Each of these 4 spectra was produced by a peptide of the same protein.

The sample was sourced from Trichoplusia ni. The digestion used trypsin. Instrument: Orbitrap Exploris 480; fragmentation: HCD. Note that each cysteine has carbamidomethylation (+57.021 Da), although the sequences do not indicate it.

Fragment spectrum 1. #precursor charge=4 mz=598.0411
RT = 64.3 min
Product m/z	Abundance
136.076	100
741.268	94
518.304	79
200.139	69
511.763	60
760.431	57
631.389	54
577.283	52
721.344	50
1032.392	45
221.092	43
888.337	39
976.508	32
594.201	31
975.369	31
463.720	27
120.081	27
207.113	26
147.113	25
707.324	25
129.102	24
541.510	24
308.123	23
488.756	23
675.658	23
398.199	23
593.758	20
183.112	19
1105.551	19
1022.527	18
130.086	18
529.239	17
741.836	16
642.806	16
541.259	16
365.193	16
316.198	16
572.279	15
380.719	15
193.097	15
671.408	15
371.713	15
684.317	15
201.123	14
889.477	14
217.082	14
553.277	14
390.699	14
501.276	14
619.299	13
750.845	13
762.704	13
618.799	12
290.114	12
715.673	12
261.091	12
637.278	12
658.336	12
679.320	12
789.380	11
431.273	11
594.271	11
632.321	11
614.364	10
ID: NLHMRQIEMMESEELSRQK
Probability: 99%
Not ruled out: n/a
What each peak is: 518.304 [y4], 200.139 [a2], 511.763 [b8 2+], 760.431 [y6], 631.389 [y5], 577.283 [b9 2+], 721.344 [y17 3+], 976.508 [y8], 147.113 [y1], 707.324 [b11 2+], 129.102 [y1-H2O], 541.510 [y17 4+ isotope], 488.756 [y8 2+], 675.658 [y16 3+], 183.112 [internal LS-H2O], 1105.551 [y9], 1022.527 [b8], 130.086 [y1-NH3], 741.836 [b12-H2O 2+], 642.806 [b10 2+], 541.259 [y17 4+], 365.193 [b3], 316.198 [y5 2+], 380.719 [y6 2+], 371.713 [y6-H2O 2+], 684.317 [y11 2+], 201.123 [internal LS], 889.477 [y7], 217.082 [internal ES], 553.277 [y9 2+], 390.699 [b6 2+], 501.276 [y4-NH3], 619.299 [y10 2+ isotope], 750.845 [b12 2+], 618.799 [y10 2+], 261.091 [internal EM], 431.273 [y3], 614.364 [y5-NH3]

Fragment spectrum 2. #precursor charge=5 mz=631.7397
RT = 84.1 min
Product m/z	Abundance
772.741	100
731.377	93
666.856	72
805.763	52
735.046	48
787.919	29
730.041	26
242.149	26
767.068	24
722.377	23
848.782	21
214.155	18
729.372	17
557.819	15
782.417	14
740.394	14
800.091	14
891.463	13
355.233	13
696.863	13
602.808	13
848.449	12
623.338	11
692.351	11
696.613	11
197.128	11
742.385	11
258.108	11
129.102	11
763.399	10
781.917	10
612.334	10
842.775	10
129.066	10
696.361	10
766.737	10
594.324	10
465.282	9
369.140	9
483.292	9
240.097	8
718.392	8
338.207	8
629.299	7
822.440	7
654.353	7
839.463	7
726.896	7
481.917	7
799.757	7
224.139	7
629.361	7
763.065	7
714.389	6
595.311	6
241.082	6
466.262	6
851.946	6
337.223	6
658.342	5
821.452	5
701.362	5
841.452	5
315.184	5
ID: QLLQEQVLTRDQQIESMGGVARRLEEK
Probability: 99%
Not ruled out: n/a
What each peak is: 772.741 [y20 3+], 731.377 [y13 2+], 666.856 [y12 2+], 805.763 [y21 3+], 735.046 [y19 3+], 787.919 [y14 2+], 242.149 [b2], 722.377 [b6-H2O], 848.782 [y22 3+ isotope], 214.155 [a2], 557.819 [y10 2+], 782.417 [b13-H2O 2+ isotope], 740.394 [b6], 891.463 [y23 3+], 355.233 [b3], 848.449 [y22 3+], 623.338 [y11 2+], 258.108 [internal QE], 129.102 [y1-H2O], 781.917 [b13-H2O 2+], 612.334 [b5], 594.324 [b5-H2O], 465.282 [b4-H2O], 483.292 [b4], 240.097 [internal QE-H2O], 338.207 [b3-NH3], 822.440 [b7-NH3], 654.353 [b11-NH3 2+], 839.463 [b7], 726.896 [b12 2+], 224.139 [b2-H2O], 595.311 [b5-NH3], 466.262 [b4-NH3], 851.946 [y15 2+], 337.223 [b3-H2O], 658.342 [y12-NH3 2+], 821.452 [b7-H2O], 701.362 [y18 3+]

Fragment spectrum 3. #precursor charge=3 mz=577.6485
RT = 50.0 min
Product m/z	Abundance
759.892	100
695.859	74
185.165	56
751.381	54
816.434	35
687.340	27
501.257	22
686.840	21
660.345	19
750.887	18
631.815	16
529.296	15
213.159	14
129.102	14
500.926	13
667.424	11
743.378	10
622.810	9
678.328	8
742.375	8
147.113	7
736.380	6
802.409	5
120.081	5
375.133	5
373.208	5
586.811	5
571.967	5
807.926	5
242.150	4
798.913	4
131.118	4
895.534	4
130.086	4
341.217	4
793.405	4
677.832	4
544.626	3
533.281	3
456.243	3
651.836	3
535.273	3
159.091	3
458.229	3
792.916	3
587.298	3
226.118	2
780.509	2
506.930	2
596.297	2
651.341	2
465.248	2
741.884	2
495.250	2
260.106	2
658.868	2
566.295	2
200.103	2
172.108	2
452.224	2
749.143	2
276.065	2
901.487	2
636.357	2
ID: VLQAFDRLQQRNDK
Probability: 99%
Not ruled out: n/a
What each peak is: 759.892 [y12 2+], 695.859 [y11 2+], 185.165 [a2], 751.381 [y12-NH3 2+], 816.434 [y13 2+], 660.345 [y5], 750.887 [y12-H2O 2+], 529.296 [y8 2+], 213.159 [b2], 129.102 [y1-H2O], 147.113 [y1], 120.081 [imm(F)], 586.811 [y9 2+], 571.967 [parent-NH3 3+], 807.926 [y13-NH3 2+], 242.150 [internal LQ], 130.086 [y1-NH3], 341.217 [b3], 544.626 [y13 3+], 651.836 [y10-NH3 2+], 792.916 [b13 2+], 506.930 [y12 3+], 651.341 [y10-H2O 2+], 200.103 [internal QA], 172.108 [internal QA-CO], 901.487 [y7]

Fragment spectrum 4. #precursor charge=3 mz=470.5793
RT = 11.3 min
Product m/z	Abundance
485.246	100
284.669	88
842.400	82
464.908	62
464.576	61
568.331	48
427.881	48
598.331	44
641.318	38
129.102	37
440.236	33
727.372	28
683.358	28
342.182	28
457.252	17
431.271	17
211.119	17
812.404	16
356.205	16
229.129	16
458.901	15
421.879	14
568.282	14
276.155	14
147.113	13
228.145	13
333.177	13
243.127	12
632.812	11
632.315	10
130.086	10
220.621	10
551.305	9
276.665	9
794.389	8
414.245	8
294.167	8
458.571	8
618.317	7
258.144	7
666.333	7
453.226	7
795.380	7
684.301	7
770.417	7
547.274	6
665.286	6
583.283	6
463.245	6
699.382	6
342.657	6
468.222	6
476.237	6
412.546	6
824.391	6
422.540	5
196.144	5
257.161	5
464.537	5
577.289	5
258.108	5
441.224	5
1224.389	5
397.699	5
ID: ARQELEDHRQK
Probability: 99%
Not ruled out: n/a
What each peak is: 485.246 [b4], 284.669 [y4 2+], 842.400 [b7], 464.908 [parent-NH3 3+], 464.576 [parent-H2O 3+], 568.331 [y4], 598.331 [b5], 129.102 [y1-H2O], 727.372 [b6], 683.358 [y5], 342.182 [y5 2+], 457.252 [a4], 431.271 [y3], 211.119 [b2-NH3], 812.404 [y6], 356.205 [b3], 568.282 [b9 2+], 276.155 [y4-NH3 2+], 147.113 [y1], 228.145 [b2], 333.177 [y5-H2O 2+], 243.127 [b4 2+], 632.812 [b10 2+ isotope], 632.315 [b10 2+], 130.086 [y1-NH3], 551.305 [y4-NH3], 794.389 [y6-H2O], 414.245 [y3-NH3], 294.167 [internal HR], 258.144 [y2-NH3], 666.333 [y5-NH3], 795.380 [y6-NH3], 583.283 [y9-NH3 2+], 463.245 [y7 2+], 699.382 [a6], 468.222 [b4-NH3], 824.391 [b7-H2O], 257.161 [y2-H2O], 258.108 [internal QE], 397.699 [y6-H2O 2+]

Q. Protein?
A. E3 ubiquitin protein ligase (LOC113491748, A0A7E5V8V6).

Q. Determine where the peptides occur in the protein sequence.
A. VLQAFDRLQQRNDK (152-165), NLHMRQIEMMESEELSRQK (384-402), ARQELEDHRQK (591-601), QLLQEQVLTRDQQIESMGGVARRLEEK (717-743).

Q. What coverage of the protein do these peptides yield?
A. 8% of the protein: 71 of 912 residues.